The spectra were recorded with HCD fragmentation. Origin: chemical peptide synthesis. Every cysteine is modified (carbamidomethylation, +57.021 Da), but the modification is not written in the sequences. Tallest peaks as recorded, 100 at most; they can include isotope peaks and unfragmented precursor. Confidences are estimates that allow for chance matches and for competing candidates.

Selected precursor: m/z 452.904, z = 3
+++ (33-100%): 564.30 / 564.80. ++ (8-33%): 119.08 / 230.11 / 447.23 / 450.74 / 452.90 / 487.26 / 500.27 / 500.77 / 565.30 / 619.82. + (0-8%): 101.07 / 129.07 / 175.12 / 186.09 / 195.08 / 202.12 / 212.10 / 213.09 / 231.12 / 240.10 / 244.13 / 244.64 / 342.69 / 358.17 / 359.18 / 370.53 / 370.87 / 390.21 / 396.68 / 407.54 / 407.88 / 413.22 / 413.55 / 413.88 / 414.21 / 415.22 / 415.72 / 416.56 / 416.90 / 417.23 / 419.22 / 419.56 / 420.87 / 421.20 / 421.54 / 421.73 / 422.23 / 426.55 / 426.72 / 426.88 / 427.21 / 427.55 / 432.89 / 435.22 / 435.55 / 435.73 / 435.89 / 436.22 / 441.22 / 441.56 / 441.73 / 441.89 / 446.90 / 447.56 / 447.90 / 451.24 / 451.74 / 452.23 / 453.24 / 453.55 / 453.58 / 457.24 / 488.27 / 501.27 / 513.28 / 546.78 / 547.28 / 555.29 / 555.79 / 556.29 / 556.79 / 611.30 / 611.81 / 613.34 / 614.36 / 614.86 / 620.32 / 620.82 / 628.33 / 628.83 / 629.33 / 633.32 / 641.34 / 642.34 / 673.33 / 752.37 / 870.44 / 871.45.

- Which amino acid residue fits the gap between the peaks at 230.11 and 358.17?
  With a residue mass of 128.06, glutamine (Q) matches the gap of 128.06.

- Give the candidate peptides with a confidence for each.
  - TQQVARGEPGSAR, 0.99

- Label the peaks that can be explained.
  564.30,y11++
564.80,y11++ isotope
500.27,y10++
230.11,b2
565.30,y11++ 2nd isotope
487.26,y5
450.74,y9++
452.90,parent+++
619.82,y12-NH3++
447.23,parent-NH3+++
500.77,y10++ isotope
244.13,y5++
453.24,parent+++ isotope
628.33,y12++
555.79,y11-NH3++
620.32,y12-NH3++ isotope
447.56,parent-NH3+++ isotope
451.24,y9++ isotope
628.83,y12++ isotope
435.73,b8++
446.90,parent-H2O+++
555.29,y11-H2O++
358.17,b3
870.44,b8
488.27,y5 isotope
556.29,y11-NH3++ isotope
212.10,b2-H2O
415.22,y8++
419.22,y12+++
501.27,y10++ 2nd isotope
390.21,y4
202.12,a2
231.12,b2 isotope
620.82,y12-NH3++ 2nd isotope
244.64,y5++ isotope
447.90,parent-NH3+++ 2nd isotope
673.33,y7
629.33,y12++ 2nd isotope
213.09,b2-NH3
414.21,int. ARGE
436.22,b8++ isotope
175.12,y1
415.72,y8++ isotope
556.79,y11-NH3++ 2nd isotope
457.24,b4
871.45,b8 isotope
451.74,y9++ 2nd isotope
342.69,b6++
101.07,imm(Q)
426.72,b8-H2O++
359.18,b3 isotope
419.56,y12+++ isotope